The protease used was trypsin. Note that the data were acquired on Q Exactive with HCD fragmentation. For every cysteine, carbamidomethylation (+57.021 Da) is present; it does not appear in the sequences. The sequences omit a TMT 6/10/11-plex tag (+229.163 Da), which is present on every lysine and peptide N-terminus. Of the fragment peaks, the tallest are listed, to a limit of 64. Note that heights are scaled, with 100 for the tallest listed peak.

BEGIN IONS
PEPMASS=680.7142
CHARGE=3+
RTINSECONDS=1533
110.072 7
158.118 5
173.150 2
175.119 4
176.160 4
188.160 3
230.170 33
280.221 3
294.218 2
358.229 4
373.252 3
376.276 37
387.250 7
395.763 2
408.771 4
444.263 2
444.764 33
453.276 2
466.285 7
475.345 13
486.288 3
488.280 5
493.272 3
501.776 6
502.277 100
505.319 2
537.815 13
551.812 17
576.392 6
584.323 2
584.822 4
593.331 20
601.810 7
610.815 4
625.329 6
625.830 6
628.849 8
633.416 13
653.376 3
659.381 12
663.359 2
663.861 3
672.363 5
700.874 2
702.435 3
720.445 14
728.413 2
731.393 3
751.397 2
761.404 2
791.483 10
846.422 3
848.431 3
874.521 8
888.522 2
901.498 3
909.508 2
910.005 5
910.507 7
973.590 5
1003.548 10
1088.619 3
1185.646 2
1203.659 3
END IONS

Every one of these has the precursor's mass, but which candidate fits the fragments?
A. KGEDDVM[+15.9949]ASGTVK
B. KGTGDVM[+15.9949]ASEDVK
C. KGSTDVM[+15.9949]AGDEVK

Answer: A, KGEDDVM[+15.9949]ASGTVK. How many b and y ions match? 14 for A, 4 for B and 3 for C.

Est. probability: 0.99
Assignments: 376.276 (y1 +K), 475.345 (y2 +V), 576.392 (y3 +T), 633.416 (y4 +G), 720.445 (y5 +S), 791.483 (y6 +A), 294.218 (b1^2 +K), 387.250 (b3^2 +GE), 888.522 (b4 +D), 444.764 (b4^2), 1003.548 (b5 +D), 502.277 (b5^2), 551.812 (b6^2 +V), 625.329 (b7^2 +M[+15.9949]), 702.435 (y5-H2O), 874.521 (y7-CH4SO), 973.590 (y8-CH4SO), 1088.619 (y9-CH4SO), 493.272 (b5-H2O^2), 1185.646 (b7-CH4SO), 659.381 (prec-CH4SO^3), 230.170 (intact tag), 625.830 (b7^2+i)